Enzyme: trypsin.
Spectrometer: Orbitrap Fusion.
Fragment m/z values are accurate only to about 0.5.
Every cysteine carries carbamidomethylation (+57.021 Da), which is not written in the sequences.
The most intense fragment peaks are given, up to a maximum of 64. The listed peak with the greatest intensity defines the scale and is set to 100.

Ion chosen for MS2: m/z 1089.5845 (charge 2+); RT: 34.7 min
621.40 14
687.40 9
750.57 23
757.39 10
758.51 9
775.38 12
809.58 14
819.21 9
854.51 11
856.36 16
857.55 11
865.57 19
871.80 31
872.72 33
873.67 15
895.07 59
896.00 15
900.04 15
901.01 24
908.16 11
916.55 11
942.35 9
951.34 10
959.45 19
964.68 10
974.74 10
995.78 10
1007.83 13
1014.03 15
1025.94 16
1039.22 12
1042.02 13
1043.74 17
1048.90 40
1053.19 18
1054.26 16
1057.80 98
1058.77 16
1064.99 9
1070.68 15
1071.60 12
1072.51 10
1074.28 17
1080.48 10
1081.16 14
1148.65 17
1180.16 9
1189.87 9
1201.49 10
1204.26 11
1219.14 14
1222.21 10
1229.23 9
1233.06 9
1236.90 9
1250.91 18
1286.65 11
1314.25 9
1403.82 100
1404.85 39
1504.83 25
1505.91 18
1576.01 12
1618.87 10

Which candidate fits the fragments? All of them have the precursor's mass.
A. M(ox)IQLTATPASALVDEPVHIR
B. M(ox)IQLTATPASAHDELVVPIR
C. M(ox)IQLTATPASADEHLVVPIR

M(ox)IQLTATPASALVDEPVHIR, choice A. b and y ions matched: 12 for A, 8 for B and 8 for C.

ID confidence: secure
Peak labels: 621.40: y(5), 750.57: y(6), 865.57: y(7), 964.68: y(8), 1148.65: y(10), 1403.82: y(13), 1504.83: y(14), 1576.01: y(15), 775.38: b(7), 872.72: b(8), 757.39: b(7)-H2O, 854.51: b(8)-H2O, 873.67: b(8) M+1, 1404.85: y(13) M+1, 1505.91: y(14) M+1